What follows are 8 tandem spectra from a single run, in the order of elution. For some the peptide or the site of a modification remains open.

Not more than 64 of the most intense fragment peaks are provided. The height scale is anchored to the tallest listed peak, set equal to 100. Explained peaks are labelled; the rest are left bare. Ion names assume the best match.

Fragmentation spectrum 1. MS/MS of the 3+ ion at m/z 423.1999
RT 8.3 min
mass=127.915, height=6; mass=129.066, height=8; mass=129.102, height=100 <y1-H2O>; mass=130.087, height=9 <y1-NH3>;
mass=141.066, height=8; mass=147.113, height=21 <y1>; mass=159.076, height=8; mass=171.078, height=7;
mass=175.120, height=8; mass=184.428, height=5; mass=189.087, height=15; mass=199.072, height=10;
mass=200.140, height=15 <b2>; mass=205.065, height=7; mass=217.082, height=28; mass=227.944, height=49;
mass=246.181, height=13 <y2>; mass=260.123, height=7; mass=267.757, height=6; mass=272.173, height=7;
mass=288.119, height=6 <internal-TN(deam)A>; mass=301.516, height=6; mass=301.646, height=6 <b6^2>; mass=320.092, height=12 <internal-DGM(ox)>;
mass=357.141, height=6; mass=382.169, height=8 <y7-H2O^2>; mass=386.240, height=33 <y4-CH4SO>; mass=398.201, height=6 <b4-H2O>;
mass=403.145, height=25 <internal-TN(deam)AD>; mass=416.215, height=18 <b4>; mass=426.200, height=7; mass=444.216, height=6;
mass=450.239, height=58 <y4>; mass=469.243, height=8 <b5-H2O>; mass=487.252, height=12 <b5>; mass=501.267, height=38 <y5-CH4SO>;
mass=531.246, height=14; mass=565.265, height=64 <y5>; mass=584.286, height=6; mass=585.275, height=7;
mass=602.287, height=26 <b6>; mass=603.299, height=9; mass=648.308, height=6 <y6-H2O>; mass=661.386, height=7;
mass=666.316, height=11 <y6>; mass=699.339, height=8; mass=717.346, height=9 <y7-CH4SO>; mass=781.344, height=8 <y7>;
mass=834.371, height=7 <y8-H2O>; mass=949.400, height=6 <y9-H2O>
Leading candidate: AKTN(deam)ADTDGM(ox)VK
Confidence: firm

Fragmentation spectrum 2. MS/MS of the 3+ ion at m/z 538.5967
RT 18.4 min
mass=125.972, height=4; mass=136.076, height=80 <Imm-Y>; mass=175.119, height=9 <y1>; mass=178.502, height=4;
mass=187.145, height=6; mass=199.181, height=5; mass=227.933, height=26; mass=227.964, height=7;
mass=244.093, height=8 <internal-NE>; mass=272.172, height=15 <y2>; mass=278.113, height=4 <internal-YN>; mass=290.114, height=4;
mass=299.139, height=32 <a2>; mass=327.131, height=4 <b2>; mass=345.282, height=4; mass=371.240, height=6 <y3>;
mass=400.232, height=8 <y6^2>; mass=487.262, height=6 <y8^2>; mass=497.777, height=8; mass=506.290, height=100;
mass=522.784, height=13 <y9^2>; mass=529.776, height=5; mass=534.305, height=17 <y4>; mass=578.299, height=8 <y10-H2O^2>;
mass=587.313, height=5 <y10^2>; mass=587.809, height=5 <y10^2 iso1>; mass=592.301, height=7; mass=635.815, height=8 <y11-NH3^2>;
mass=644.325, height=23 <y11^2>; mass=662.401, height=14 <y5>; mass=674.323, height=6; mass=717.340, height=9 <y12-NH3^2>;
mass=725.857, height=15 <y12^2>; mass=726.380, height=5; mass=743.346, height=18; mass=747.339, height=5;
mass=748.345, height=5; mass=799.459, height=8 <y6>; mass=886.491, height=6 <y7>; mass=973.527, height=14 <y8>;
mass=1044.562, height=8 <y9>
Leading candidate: YYNEASSHKYVPR
Confidence: firm

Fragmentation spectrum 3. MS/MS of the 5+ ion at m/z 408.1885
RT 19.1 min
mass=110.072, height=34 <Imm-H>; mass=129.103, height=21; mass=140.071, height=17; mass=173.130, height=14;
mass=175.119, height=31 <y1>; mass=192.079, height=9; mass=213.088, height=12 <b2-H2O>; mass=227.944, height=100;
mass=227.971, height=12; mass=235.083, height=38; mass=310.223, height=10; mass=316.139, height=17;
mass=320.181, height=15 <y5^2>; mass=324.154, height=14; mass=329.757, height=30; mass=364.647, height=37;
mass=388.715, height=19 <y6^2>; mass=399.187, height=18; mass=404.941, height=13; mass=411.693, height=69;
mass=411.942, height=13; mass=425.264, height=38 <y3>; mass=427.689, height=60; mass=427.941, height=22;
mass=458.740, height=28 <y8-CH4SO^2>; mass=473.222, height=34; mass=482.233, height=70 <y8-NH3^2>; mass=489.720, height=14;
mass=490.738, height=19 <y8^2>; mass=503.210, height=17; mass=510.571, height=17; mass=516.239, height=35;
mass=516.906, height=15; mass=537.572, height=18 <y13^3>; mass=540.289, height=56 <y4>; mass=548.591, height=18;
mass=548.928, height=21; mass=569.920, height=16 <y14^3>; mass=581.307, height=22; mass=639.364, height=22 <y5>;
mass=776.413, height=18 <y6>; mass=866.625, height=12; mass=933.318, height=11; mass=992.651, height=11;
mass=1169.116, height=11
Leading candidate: ETVPEDRDN(deam)GM(ox)HVDHLR
Confidence: good

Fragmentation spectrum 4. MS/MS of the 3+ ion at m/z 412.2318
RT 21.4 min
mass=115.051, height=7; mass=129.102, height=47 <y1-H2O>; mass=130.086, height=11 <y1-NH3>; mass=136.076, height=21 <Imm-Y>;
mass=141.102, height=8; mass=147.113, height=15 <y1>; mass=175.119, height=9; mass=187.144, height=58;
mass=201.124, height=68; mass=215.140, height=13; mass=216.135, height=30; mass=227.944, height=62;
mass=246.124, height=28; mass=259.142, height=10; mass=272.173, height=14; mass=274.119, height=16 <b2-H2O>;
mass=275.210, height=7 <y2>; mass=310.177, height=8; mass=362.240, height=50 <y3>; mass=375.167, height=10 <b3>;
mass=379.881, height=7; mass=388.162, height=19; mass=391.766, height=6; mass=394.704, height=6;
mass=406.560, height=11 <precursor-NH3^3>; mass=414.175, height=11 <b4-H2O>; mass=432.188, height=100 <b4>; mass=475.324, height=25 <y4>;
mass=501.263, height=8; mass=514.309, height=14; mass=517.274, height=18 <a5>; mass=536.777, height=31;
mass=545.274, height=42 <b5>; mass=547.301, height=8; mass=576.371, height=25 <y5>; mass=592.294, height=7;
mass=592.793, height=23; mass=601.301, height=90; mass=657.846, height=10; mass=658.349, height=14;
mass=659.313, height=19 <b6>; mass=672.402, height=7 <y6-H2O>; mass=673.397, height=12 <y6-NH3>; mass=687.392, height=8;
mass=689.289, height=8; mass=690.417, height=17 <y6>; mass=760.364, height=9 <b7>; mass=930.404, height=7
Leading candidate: QYT(-h2o)GINTISKK
Confidence: fair

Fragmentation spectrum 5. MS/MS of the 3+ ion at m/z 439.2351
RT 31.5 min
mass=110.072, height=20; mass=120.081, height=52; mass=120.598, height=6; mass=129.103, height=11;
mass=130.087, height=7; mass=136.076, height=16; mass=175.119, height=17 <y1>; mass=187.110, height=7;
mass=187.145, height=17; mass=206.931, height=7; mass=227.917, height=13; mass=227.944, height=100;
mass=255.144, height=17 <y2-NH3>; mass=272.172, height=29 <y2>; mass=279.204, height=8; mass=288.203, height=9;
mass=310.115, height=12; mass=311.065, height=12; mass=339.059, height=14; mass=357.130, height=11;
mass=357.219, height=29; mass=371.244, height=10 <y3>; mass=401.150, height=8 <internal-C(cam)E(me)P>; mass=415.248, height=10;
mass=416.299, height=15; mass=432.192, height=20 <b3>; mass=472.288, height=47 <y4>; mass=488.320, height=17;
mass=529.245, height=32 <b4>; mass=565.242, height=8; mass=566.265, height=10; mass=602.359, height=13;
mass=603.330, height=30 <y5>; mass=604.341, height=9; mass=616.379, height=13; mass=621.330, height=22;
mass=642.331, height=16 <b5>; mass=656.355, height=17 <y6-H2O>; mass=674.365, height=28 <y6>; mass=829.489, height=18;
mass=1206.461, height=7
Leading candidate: KC(cam)E(me)PIAMTVPR
Confidence: good

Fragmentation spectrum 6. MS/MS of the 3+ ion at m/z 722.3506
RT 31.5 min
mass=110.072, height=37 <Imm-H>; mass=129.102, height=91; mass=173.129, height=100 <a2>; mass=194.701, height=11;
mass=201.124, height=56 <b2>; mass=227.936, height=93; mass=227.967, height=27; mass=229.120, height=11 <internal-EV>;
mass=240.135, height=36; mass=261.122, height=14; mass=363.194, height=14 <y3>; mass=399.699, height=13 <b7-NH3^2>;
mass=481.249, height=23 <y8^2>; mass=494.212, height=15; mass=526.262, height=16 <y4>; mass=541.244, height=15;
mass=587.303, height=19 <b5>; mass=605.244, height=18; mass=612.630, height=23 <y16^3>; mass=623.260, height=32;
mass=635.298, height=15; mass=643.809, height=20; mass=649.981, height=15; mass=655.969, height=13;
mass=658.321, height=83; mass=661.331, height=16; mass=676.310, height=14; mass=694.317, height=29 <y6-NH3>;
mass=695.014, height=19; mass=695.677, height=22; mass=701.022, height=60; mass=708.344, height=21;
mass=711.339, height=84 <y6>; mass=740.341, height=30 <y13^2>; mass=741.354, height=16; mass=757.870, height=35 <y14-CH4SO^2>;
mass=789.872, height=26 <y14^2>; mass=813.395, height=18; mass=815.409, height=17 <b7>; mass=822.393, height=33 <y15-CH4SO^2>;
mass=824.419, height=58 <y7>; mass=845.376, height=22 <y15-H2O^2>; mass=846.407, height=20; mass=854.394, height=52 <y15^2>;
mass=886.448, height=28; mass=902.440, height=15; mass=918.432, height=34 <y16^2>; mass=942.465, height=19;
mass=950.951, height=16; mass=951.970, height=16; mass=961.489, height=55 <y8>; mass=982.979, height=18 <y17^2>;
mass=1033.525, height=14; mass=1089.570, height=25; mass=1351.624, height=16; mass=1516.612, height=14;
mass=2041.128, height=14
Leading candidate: SLEKEVENM(ox)GAHLNAYSTR
Confidence: firm

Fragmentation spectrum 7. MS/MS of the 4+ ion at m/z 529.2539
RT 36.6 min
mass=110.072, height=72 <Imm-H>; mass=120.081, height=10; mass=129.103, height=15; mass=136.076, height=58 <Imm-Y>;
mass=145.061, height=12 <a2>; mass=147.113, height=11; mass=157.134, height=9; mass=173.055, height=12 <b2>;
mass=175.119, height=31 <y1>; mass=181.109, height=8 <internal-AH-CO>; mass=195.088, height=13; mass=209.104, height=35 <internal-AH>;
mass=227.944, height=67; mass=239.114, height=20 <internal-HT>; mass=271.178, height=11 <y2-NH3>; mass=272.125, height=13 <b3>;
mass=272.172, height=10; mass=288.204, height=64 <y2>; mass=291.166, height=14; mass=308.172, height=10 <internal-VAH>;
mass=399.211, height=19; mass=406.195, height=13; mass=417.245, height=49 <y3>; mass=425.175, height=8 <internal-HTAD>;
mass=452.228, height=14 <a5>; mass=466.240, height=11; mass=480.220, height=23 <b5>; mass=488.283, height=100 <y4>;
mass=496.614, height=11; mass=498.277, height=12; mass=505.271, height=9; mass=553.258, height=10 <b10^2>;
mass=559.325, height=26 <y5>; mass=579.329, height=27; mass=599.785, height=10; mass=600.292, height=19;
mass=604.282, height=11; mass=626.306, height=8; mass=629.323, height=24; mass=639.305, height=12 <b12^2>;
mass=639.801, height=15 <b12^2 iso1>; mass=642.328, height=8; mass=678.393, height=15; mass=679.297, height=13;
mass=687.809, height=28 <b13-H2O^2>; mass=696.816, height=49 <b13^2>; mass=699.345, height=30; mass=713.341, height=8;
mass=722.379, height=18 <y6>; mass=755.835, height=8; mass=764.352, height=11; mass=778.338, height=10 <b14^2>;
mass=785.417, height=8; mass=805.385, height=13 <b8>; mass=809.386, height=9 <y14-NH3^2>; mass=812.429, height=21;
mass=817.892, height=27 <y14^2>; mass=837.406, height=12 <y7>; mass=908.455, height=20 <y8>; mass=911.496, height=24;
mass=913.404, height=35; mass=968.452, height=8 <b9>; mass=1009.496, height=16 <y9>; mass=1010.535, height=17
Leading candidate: N(deam)GVAHPIDYHTADYAAEIR
Confidence: firm

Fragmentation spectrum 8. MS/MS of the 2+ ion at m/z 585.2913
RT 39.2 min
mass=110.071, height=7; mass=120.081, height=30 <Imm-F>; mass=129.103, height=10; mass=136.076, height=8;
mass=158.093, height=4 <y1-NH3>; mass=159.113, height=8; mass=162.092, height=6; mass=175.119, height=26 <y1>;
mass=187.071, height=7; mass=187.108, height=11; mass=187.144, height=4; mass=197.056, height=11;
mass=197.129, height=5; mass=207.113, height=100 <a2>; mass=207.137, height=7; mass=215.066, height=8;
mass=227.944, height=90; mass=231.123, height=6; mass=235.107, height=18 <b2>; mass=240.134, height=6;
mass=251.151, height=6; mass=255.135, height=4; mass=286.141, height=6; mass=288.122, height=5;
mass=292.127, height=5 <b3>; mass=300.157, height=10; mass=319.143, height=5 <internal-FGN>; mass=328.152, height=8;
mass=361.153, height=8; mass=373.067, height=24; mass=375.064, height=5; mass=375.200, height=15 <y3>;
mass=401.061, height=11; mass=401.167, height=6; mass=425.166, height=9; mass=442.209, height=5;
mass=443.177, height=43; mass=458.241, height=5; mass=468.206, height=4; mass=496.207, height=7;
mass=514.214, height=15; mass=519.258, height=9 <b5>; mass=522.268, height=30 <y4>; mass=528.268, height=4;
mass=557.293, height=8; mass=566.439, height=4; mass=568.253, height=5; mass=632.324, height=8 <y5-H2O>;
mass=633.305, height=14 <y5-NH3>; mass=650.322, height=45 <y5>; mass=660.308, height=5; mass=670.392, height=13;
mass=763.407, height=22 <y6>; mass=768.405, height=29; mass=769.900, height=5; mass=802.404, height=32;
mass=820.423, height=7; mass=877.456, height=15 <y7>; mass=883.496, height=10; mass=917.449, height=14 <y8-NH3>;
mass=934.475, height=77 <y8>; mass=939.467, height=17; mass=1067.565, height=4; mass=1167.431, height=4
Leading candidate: SFGNLQFAER isolated at M+1
Confidence: firm

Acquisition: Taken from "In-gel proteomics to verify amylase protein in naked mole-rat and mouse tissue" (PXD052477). The study's record names Mus musculus and Heterocephalus glaber. Peptides were produced with trypsin as the protease. Fragmentation by HCD; spectra measured on Orbitrap Exploris 480.